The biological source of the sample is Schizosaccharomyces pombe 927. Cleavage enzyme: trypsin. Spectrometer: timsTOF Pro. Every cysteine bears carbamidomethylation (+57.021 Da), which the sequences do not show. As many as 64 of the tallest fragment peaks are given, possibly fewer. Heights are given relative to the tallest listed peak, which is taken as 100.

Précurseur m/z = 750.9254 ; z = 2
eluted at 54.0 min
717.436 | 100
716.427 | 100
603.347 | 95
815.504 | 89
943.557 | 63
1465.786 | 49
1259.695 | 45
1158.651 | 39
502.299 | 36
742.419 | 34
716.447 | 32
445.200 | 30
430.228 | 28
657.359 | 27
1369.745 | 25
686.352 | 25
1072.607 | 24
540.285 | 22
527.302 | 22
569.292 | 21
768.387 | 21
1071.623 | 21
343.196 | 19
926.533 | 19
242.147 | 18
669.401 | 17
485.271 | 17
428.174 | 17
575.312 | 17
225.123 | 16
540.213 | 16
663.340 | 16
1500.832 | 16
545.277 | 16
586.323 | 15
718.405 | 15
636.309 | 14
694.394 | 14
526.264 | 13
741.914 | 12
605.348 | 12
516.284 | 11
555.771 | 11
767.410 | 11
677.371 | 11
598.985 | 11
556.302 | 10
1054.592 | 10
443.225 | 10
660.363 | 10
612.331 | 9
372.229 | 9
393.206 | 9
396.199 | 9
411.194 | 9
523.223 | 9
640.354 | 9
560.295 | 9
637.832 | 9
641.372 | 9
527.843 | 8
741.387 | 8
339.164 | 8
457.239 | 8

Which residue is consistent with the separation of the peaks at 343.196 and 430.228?
Gap of 87.032 observed, consistent with residue mass 87.032 for serine (S).

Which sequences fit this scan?
LQTSQQVLTNQIK
Probability correct: 0.99

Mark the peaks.
502.299 y4, 603.347 y5, 716.427 y6, 815.504 y7, 943.557 y8, 1071.623 y9, 1158.651 y10, 1259.695 y11, 694.394 y12^2, 242.147 b2, 343.196 b3, 430.228 b4, 686.352 b6, 485.271 y4-17, 586.323 y5-17, 926.533 y8-17, 1054.592 y9-17, 527.302 y9-18^2, 1369.745 y12-18, 225.123 b2-17, 540.285 b5-18, 767.410 b7-18, 768.387 b7-17, 741.914 parent-18^2, 742.419 parent-17^2, 1500.832 parent, 443.225 internal SQQV, 457.239 internal LTNQ

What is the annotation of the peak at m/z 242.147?
The peak at m/z 242.147 is assigned to b2, which represents the first 2 residues (LQ), charge 1+.

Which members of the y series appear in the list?
y4, y5, y6, y7, y8, y9, y10, y11 and y12.

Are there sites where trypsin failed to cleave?
Zero.